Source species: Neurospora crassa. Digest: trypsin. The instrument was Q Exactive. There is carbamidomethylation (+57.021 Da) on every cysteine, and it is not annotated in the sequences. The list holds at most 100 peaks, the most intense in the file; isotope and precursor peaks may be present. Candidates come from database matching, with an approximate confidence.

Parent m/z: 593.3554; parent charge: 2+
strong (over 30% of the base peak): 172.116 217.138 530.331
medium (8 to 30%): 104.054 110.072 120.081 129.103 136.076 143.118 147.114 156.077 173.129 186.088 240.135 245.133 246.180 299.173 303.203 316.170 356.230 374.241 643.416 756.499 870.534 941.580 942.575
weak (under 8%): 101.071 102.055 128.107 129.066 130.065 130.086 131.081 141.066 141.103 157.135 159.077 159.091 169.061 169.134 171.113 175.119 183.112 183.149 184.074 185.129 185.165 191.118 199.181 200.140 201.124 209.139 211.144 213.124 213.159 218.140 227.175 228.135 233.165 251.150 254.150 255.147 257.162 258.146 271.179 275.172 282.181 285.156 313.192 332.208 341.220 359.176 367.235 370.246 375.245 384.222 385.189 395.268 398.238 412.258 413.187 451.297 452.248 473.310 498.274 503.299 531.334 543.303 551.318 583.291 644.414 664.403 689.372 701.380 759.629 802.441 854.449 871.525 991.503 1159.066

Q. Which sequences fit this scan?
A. MLANLLGVAGVK (secure, 99%)

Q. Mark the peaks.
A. internal-AG-CO at 101.071, M immonium at 104.054, internal-AG at 129.066, y1-H2O at 129.103, y1-NH3 at 130.086, internal-LG-CO at 143.118, y1 at 147.114, internal-LA-CO at 157.135, internal-LG at 171.113, internal-LA at 185.129, internal-AN at 186.088, internal-LL-CO at 199.181, internal-NL-CO at 200.140, a2 at 217.138, a2 iso1 at 218.140, internal-LL at 227.175, internal-NL at 228.135, b2 at 245.133, y2 at 246.180, internal-GVAG at 285.156, internal-LAN at 299.173, y3 at 303.203, b3 at 316.170, internal-NLL at 341.220, y4-H2O at 356.230, y4 at 374.241, y4 iso1 at 375.245, internal-NLLG at 398.238, internal-LANL at 412.258, b4-NH3 at 413.187, y5 at 473.310, y6 at 530.331, y6 iso1 at 531.334, b5 at 543.303, y7 at 643.416, y7 iso1 at 644.414, y8 at 756.499, y9 at 870.534, y10 at 941.580, y10 iso1 at 942.575